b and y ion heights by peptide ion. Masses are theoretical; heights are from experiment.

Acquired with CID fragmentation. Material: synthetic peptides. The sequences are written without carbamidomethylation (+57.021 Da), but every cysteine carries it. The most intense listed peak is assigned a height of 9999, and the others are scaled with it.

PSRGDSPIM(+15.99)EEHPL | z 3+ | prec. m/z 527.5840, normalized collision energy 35
171.100:47 b3^2,
185.092:166 b2,
229.155:1963 y2,
248.132:118 y4^2,
257.124:1124 b5^2,
300.640:727 b6^2,
312.653:126 y5^2,
341.193:350 b3,
349.167:8383 b7^2,
366.214:605 y3,
386.171:2466 y6^2,
398.215:296 b4,
405.709:5063 b8^2,
442.713:421 y7^2,
479.227:3044 b9^2,
491.239:3466 y8^2,
495.256:1786 y4,
513.242:1886 b5,
534.755:210 y9^2,
543.748:1125 b10^2,
592.269:119 y10^2,
600.274:1971 b6,
608.269:1158 b11^2,
620.779:126 y11^2,
624.299:3559 y5,
676.799:7343 b12^2,
697.326:347 b7,
698.830:202 y12^2,
725.325:528 b13^2,
742.346:791 y13^2,
771.334:9999 y6,
810.410:2086 b8,
884.418:633 y7,
957.446:109 b9,
981.471:134 y8,
1068.503:211 y9,
1086.488:11 b10,
1215.531:82 b11

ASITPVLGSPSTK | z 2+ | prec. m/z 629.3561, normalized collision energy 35
248.160:63 y2,
272.160:188 b3,
335.193:29 y3,
345.195:255 y7^2,
373.208:2790 b4,
394.729:45 y8^2,
432.245:846 y4,
443.256:1274 y9^2,
470.261:141 b5,
493.779:1501 y10^2,
519.277:909 y5,
550.322:682 y11^2,
569.329:536 b6,
576.299:3039 y6,
593.838:368 y12^2,
682.413:1394 b7,
689.383:1041 y7,
739.435:574 b8,
788.451:262 y8,
826.467:603 b9,
885.504:9999 y9,
923.520:39 b10,
986.552:2069 y10,
1010.552:190 b11,
1099.636:235 y11,
1111.599:161 b12,
1186.668:3 y12

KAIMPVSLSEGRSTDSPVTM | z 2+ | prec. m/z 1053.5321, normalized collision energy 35
313.223:289 b3,
350.174:35 y3,
444.264:3759 b4,
447.227:1546 y4,
534.259:2120 y5,
541.317:289 b5,
557.302:312 b11^2,
590.269:238 y11^2,
635.353:202 b12^2,
640.385:1562 b6,
649.286:326 y6,
690.327:154 y13^2,
727.417:1045 b7,
729.393:435 b14^2,
750.334:188 y7,
783.377:313 y15^2,
786.906:4834 b15^2,
830.422:1787 b16^2,
831.904:1363 y16^2,
837.366:538 y8,
840.501:2419 b8,
878.949:734 b17^2,
897.424:455 y17^2,
927.533:1056 b9,
928.483:6142 b18^2,
953.966:524 y18^2,
979.007:9999 b19^2,
989.485:7748 y19^2,
993.467:1240 y9,
1056.576:158 b10

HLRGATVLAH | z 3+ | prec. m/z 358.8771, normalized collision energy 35
114.061:2 y2^2,
156.077:5239 y1,
170.603:18 y3^2,
204.129:166 b3^2,
220.137:65 y4^2,
227.114:531 y2,
232.640:65 b4^2,
251.150:303 b2,
268.159:344 b5^2,
270.661:53 y5^2,
318.682:776 b6^2,
340.198:534 y3,
368.217:2695 b7^2,
407.251:76 b3,
412.741:884 y8^2,
424.759:7748 b8^2,
439.266:273 y4,
460.277:9999 b9^2,
464.273:987 b4,
469.283:3999 y9^2,
535.310:186 b5,
540.314:173 y5,
611.351:23 y6,
636.358:223 b6,
668.373:54 y7,
735.426:1387 b7,
848.510:301 b8

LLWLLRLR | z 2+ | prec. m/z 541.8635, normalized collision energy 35
175.119:3530 y1,
227.175:2680 b2,
279.198:3571 y4^2,
288.203:3300 y2,
335.740:424 y5^2,
398.266:4436 b6^2,
413.255:4726 b3,
428.779:9999 y6^2,
444.304:1521 y3,
485.321:6318 y7^2,
526.339:4011 b4,
557.388:2016 y4,
639.423:1019 b5,
670.472:3383 y5,
795.524:3899 b6,
856.552:3447 y6,
908.608:5102 b7,
969.636:251 y7

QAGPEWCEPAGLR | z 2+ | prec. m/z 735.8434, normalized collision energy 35
257.124:127 b3,
288.203:173 y2,
345.224:1193 y3,
354.177:20 b4,
401.697:55 y7^2,
416.262:308 y4,
483.220:347 b5,
494.737:315 y8^2,
513.314:8666 y5,
559.258:63 y9^2,
607.785:2062 y10^2,
636.296:7333 y11^2,
642.357:4729 y6,
669.299:1227 b6,
671.814:695 y12^2,
802.388:9999 y7,
829.330:384 b7,
958.372:884 b8,
988.467:6752 y8,
1055.425:89 b9,
1117.510:320 y9,
1126.462:177 b10,
1183.484:23 b11,
1214.562:988 y10,
1271.584:1498 y11,
1296.568:381 b12,
1342.621:83 y12

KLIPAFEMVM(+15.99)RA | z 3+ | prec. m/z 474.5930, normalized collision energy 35
178.139:21 b3^2,
197.099:308 y3^2,
242.186:320 b2,
246.156:2987 y2,
246.634:2987 y4^2,
262.184:225 b5^2,
312.154:5011 y5^2,
335.718:1360 b6^2,
355.270:8126 b3,
376.675:2310 y6^2,
393.191:8474 y3,
400.239:2363 b7^2,
450.209:1502 y7^2,
452.323:1226 b4,
465.760:4620 b8^2,
492.260:9999 y4,
515.294:4440 b9^2,
523.360:3823 b5,
534.254:4306 y9^2,
588.811:3089 b10^2,
590.796:369 y10^2,
623.300:7092 y5,
647.338:360 y11^2,
666.862:4334 b11^2,
670.429:3195 b6,
752.343:1365 y6,
799.471:5950 b7,
899.411:63 y7,
930.512:1453 b8,
970.448:4 y8,
1029.580:59 b9,
1067.501:7 y9

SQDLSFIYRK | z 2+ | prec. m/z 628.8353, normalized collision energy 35
216.098:1667 b2,
303.214:1014 y2,
331.125:5312 b3,
363.719:223 y5^2,
407.235:507 y6^2,
444.209:678 b4,
463.777:2033 y7^2,
466.277:3681 y3,
521.290:2661 y8^2,
531.241:665 b5,
555.783:176 b9^2,
579.361:3547 y4,
585.319:680 y9^2,
678.309:321 b6,
726.430:5537 y5,
791.393:277 b7,
813.462:9999 y6,
926.546:4045 y7,
954.457:120 b8,
1041.573:5639 y8,
1110.558:929 b9

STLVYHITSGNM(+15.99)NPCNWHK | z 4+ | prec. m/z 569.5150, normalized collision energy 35
189.087:2478 b2,
195.436:104 y4^3,
281.131:101 y6^3,
284.172:2737 y2,
302.171:850 b3,
319.145:23 y7^3,
351.184:199 b6^2,
368.157:79 y8^3,
401.239:1505 b4,
406.171:302 y9^3,
421.192:2461 y6^2,
425.178:267 y10^3,
454.189:695 y11^3,
458.250:718 b8^2,
470.251:406 y3,
501.766:549 b9^2,
525.566:1621 y13^3,
530.277:682 b10^2,
551.732:2069 y8^2,
564.303:95 b5,
571.252:49 y14^3,
584.294:255 y4,
587.299:372 b11^2,
608.753:323 y9^2,
625.607:364 y15^3,
637.264:1640 y10^2,
660.816:1271 b12^2,
680.780:4333 y11^2,
696.324:1839 y17^3,
701.362:537 b6,
710.316:752 b18^3,
717.838:384 b13^2,
731.304:9999 y12^2,
744.325:313 y5,
766.364:196 b14^2,
787.846:2624 y13^2,
814.446:162 b7,
841.377:1304 y6,
846.379:527 b15^2,
856.375:410 y14^2,
903.401:81 b16^2,
915.493:177 b8,
937.907:683 y15^2,
955.420:318 y7,
996.441:64 b17^2,
1102.456:12 y8,
1173.590:9 b11

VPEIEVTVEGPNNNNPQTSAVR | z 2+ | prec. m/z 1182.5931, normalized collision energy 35
345.224:119 y3,
432.257:416 y4,
439.255:150 b4,
533.304:438 y5,
568.298:1738 b5,
656.324:18 y12^2,
661.363:110 y6,
667.366:986 b6,
684.834:18 y13^2,
749.356:10 y14^2,
758.416:4045 y7,
768.414:796 b7,
849.414:1156 y16^2,
867.482:1016 b8,
872.458:1142 y8,
963.469:137 y18^2,
986.501:801 y9,
996.525:2285 b9,
1020.011:229 y19^2,
1053.546:1080 b10,
1084.533:74 y20^2,
1100.544:763 y10,
1133.059:521 y21^2,
1150.599:189 b11,
1214.587:145 y11,
1264.642:204 b12,
1311.640:4123 y12,
1368.661:9999 y13,
1378.685:260 b13,
1492.728:346 b14,
1497.704:6313 y14,
1596.772:1559 y15,
1606.771:1307 b15,
1697.820:1911 y16,
1703.823:31 b16,
1796.889:613 y17,
1831.882:143 b17,
1925.931:327 y18,
1932.930:210 b18

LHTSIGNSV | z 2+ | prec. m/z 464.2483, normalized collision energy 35
205.118:3051 y2,
220.119:3 b4^2,
251.150:1726 b2,
305.171:13 b6^2,
319.161:415 y3,
352.198:878 b3,
362.193:215 b7^2,
376.183:1282 y4,
405.709:9999 b8^2,
407.706:53 y8^2,
439.230:767 b4,
489.267:731 y5,
552.314:4880 b5,
576.299:455 y6,
609.336:1450 b6,
677.346:719 y7,
723.378:5790 b7,
810.410:4794 b8,
814.405:16 y8

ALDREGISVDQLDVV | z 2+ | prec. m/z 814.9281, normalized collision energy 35
300.155:62 b3,
332.182:65 y3,
378.206:5 b7^2,
421.722:13 b8^2,
445.266:215 y4,
456.257:437 b4,
528.770:49 b10^2,
573.324:339 y5,
585.299:573 b5,
592.799:567 b11^2,
642.321:638 b6,
649.341:856 b12^2,
665.354:175 y12^2,
688.351:1032 y6,
706.854:6869 b13^2,
722.868:193 y13^2,
755.405:4409 b7,
756.389:9999 b14^2,
779.410:158 y14^2,
787.420:336 y7,
842.437:558 b8,
874.452:1211 y8,
941.505:4284 b9,
987.536:144 y9,
1044.557:254 y10,
1056.532:987 b10,
1173.600:147 y11,
1184.591:949 b11,
1297.675:1317 b12,
1329.701:66 y12,
1412.702:704 b13,
1444.728:37 y13,
1511.770:4 b14

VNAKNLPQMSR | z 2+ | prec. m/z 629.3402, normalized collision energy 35
214.119:732 b2,
262.151:386 y2,
285.156:1008 b3,
309.655:61 y5^2,
366.197:54 y6^2,
369.219:33 b7^2,
393.191:535 y3,
413.251:459 b4,
423.219:100 y7^2,
433.248:43 b8^2,
487.266:2380 y8^2,
521.250:464 y4,
522.785:3913 y9^2,
527.294:1349 b5,
542.284:151 b10^2,
579.806:3183 y10^2,
618.303:9276 y5,
640.378:1326 b6,
731.387:4414 y6,
737.430:144 b7,
845.430:9999 y7,
865.489:263 b8,
973.525:1361 y8,
996.530:378 b9,
1044.562:914 y9,
1083.562:1078 b10,
1158.605:34 y10

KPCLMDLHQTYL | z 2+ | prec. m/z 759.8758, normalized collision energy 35
226.155:171 b2,
295.165:339 y2,
373.172:39 b6^2,
386.186:216 b3,
396.213:821 y3,
445.224:44 y7^2,
498.244:853 b8^2,
499.270:825 b4,
510.745:107 y8^2,
524.271:564 y4,
562.273:3706 b9^2,
567.287:93 y9^2,
612.797:6528 b10^2,
630.310:648 b5,
647.302:180 y10^2,
661.330:944 y5,
694.328:9999 b11^2,
695.828:1885 y11^2,
745.337:3254 b6,
774.414:1402 y6,
858.421:1217 b7,
889.441:431 y7,
995.480:2455 b8,
1020.482:260 y8,
1123.539:958 b9,
1133.566:295 y9,
1224.586:283 b10,
1293.597:712 y10,
1390.649:256 y11